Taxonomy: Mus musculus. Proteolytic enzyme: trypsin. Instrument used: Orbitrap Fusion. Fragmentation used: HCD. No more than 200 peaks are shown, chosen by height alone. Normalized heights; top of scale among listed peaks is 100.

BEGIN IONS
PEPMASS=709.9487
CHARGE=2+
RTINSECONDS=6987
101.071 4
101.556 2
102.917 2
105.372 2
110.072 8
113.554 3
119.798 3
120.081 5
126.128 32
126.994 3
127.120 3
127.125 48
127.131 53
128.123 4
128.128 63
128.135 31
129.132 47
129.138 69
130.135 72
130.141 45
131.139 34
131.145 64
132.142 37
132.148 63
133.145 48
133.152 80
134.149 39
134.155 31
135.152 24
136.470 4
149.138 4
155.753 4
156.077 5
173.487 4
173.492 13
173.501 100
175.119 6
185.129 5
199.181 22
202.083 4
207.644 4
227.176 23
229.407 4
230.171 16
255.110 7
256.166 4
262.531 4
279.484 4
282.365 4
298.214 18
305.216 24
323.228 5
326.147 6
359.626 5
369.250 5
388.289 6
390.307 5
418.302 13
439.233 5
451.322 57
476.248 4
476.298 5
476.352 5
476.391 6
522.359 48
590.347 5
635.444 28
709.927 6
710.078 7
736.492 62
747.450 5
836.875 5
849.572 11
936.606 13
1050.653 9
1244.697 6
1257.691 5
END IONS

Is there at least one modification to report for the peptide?
Yes. Modification(s): a TMTpro tag on K11.

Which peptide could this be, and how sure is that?
1. IIAANSITLAK(+304.21), 99%

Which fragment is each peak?
  451.322 y1
  522.359 y2
  635.444 y3
  736.492 y4
  849.572 y5
  936.606 y6
  1050.653 y7
  227.176 b2
  298.214 b3
  369.250 b4
  199.181 a2
  185.129 int. IA
  202.083 int. NS
  256.166 int. IAA
  305.216 whole tag
  126.128 reporter ion
  127.120 reporter ion
  127.125 reporter ion
  127.131 reporter ion
  128.123 reporter ion
  128.128 reporter ion
  128.135 reporter ion
  129.132 reporter ion
  129.138 reporter ion
  130.135 reporter ion
  130.141 reporter ion
  131.139 reporter ion
  131.145 reporter ion
  132.142 reporter ion
  132.148 reporter ion
  133.145 reporter ion
  133.152 reporter ion
  134.149 reporter ion
  134.155 reporter ion
  135.152 reporter ion

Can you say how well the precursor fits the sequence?
The computed m/z is 709.9487; the error is therefore 0.0 ppm.